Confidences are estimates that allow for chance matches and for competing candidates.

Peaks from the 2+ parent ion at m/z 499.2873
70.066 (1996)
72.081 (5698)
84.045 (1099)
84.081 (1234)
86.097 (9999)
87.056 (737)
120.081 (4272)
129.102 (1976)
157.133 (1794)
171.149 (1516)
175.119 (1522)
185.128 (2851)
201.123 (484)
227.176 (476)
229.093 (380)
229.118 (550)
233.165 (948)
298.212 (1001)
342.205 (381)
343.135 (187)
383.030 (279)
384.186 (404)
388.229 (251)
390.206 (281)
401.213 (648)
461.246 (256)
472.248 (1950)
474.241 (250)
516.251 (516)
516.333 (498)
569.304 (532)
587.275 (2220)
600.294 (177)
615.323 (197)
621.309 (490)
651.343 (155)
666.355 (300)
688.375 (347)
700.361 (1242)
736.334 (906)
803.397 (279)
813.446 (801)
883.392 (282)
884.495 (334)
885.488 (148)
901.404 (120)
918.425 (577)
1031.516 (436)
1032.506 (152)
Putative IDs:
1) LALLDAPER 0.99
Modified residues: none
Molecular formula: C44H76N12O14
Monoisotopic mass: 996.5604 Da
Precursor error: -0.3 ppm
Intensity explained: 54%
Precursor neutral mass: 996.560 Da
Residues the ladder does not order: L1-A2, P7-E8
Peak assignments: 86.097 immonium L/I; 185.128 b_2; 587.275 y_5; 70.066 immonium P; 472.248 y_4; 157.133 a_2; 175.119 y_1; 700.361 y_6; 84.045 immonium E-H2O; 298.212 b_3; 813.446 y_7; 401.213 y_3; 229.118 int. LD; 201.123 int. LD-CO; 227.176 int. LL; 384.186 y_3-NH3; 342.205 int. LLD

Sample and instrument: The sample derives from Mus musculus. The sample: material: nuclear extract; extract: GFP-trap immunoprecipitate. The proteins underwent trypsin digestion. MS/MS on Q Exactive HF-X, fragmentation by HCD.